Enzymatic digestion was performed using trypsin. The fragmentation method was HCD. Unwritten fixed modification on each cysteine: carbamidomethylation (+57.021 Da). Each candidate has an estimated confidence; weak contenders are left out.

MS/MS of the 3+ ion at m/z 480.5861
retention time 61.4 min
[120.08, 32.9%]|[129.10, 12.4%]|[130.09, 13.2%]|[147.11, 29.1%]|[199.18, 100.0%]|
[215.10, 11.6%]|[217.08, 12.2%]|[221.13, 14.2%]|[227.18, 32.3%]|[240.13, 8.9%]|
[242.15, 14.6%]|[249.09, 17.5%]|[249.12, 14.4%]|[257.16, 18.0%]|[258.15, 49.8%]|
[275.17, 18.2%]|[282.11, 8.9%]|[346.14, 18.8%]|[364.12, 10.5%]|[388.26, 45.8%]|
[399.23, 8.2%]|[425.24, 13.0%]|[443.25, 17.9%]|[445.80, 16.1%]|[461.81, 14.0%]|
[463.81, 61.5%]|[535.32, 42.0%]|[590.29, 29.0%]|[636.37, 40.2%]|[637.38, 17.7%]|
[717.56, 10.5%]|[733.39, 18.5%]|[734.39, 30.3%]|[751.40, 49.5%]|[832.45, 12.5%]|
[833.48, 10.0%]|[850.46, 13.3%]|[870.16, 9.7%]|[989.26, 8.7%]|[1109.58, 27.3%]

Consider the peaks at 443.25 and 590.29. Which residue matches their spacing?
The observed gap, 147.04, agrees with the residue mass of methionine (M) with oxidation, 147.04.

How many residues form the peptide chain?
12 residues long.

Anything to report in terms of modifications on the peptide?
Yes, it carries oxidation on M5.

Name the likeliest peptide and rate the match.
LLDTM(ox)VDTFLQK (high, 99%)

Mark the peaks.
ion	m/z
y1 +K	147.11
y2 +Q	275.17
y3 +L	388.26
y4 +F	535.32
y5 +T	636.37
y6 +D	751.40
b2 +LL	227.18
b4 +DT	443.25
b5 +M(ox)	590.29
y1-H2O	129.10
y1-NH3	130.09
y2-H2O	257.16
y2-NH3	258.15
y6-H2O	733.39
b4-H2O	425.24
a2	199.18
int VD	215.10
int DT	217.08
int TF-CO	221.13
int LQ	242.15
int TM(ox)	249.09
int TF	249.12
int DTM(ox)	364.12
imm F	120.08